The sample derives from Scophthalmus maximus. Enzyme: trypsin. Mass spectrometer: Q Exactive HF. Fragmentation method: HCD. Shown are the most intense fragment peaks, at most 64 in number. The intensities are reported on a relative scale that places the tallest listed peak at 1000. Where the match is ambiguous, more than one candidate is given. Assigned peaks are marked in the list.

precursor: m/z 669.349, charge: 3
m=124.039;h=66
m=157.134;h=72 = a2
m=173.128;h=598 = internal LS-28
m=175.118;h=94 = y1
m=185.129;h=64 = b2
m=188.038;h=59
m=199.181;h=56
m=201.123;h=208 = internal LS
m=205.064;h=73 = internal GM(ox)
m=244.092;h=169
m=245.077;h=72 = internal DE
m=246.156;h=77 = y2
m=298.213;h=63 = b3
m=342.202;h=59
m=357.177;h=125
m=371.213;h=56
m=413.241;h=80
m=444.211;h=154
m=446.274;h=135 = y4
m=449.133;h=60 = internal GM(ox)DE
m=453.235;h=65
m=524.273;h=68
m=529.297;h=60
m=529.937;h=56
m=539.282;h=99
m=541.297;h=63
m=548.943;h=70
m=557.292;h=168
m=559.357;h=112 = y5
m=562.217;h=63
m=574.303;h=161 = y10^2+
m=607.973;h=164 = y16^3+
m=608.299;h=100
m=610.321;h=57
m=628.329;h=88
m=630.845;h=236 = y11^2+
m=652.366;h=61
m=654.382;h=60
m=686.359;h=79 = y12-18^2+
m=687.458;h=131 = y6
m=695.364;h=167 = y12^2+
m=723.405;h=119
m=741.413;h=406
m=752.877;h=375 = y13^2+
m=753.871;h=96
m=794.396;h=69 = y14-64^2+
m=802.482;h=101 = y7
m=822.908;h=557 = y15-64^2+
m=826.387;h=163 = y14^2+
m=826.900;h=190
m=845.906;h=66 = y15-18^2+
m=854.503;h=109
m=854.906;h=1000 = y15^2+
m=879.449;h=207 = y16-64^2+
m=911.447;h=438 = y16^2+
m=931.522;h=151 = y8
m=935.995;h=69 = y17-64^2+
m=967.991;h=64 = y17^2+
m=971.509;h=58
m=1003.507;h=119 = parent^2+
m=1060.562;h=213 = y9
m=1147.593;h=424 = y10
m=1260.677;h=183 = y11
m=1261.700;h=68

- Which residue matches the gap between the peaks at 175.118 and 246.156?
  Between the peaks lies a gap of 71.038, matching alanine (A), for which the residue mass is 71.037.

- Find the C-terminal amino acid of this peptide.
  Arginine, symbol R.

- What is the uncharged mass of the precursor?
  2005.025 Da [(m/z − 1.00728) × 3].

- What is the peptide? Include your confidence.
  * AILGM(ox)DELSEEDKLTVAR - 90%